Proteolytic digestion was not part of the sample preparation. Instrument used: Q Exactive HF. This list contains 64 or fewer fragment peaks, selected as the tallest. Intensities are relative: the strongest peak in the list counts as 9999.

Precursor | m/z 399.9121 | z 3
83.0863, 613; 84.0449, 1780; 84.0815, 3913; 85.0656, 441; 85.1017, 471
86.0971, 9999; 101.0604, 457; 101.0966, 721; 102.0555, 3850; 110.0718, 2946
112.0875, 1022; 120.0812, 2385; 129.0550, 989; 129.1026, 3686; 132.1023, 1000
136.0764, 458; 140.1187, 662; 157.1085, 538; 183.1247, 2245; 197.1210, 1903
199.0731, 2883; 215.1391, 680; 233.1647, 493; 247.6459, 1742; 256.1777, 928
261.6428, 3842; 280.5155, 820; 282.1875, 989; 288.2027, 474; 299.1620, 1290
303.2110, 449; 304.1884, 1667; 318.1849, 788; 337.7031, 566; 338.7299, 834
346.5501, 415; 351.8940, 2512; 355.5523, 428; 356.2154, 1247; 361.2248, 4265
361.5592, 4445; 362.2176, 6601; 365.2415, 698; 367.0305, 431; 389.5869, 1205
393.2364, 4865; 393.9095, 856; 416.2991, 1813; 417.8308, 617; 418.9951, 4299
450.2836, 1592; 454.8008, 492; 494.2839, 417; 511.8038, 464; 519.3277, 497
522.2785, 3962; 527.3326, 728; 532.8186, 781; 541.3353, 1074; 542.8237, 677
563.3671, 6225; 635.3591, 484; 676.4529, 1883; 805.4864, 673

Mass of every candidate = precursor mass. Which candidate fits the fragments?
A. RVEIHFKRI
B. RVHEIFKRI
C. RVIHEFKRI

Option: B; peptide: RVHEIFKRI.

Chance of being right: 0.99
Identified fragments:
ion	m/z
immonium E-H2O	84.0449
immonium K-NH3	84.0815
immonium L/I	86.0971
immonium E	102.0555
immonium H	110.0718
immonium R-NH3	112.0875
immonium F	120.0812
y1	132.1023
b3^2	197.1210
b2	256.1777
b4^2	261.6428
y4^2	282.1875
y2	288.2027
b5^2	318.1849
y5^2	338.7299
a3	365.2415
b3	393.2364
precursor-H2O^3	393.9095
y3	416.2991
a4	494.2839
b4	522.2785
y4	563.3671
b5	635.3591
y5	676.4529
y6	805.4864